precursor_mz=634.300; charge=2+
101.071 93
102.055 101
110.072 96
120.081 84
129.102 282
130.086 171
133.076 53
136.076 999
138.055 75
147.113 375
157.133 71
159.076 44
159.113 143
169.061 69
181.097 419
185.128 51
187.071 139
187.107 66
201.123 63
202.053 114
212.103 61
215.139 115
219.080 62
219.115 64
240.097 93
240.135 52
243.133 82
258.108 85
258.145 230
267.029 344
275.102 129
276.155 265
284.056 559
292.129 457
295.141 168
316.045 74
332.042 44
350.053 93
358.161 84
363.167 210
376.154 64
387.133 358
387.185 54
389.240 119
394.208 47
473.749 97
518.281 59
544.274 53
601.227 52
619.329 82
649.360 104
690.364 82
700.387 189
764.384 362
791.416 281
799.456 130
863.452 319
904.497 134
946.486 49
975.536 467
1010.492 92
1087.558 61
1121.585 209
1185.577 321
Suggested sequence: EGAM(+15.99)VDM(+15.99)LLEK [confident, 99%]
Mods: oxidation on M4 and oxidation on M7; Formula: C52H90N12O20S2; Calculated monoisotopic mass: 1266.5836 Da; Share of listed intensity explained: 35%; Precursor neutral mass: 1266.585 Da; Residues whose order the peaks leave open: E1-G2, M7-L8
Fragment ions:
102.055: a1
129.102: y1-H2O
130.086: y1-NH3
147.113: y1
159.076: a2
169.061: b2-H2O
187.071: b2
240.097: b3-H2O
258.108: b3
258.145: y2-H2O
276.155: y2
376.154: int DM(+15.99)L
387.133: b4-H2O
389.240: y3
601.227: b6-H2O
649.360: y5
700.387: y6-CH4SO
764.384: y6
799.456: y7-CH4SO
863.452: y7
946.486: y8-CH4SO
1010.492: y8

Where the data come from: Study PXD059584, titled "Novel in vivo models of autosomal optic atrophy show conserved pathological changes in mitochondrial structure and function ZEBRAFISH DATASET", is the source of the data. Sample source (organism): Danio rerio. 25 larval heads lysed in LYSE buffer with beads and sonication; iST kit (PreOmics) digestion; C18 nano-LC (Ultimate 3000 RSLCnano) on Q Exactive, HCD; MaxQuant label-free quantification. Conditions of this sample: material: larval heads. Proteins were cut into peptides with trypsin. Data were collected on Q Exactive. Fragment m/z values are singly charged equivalents where a charge could be assigned, and as recorded otherwise.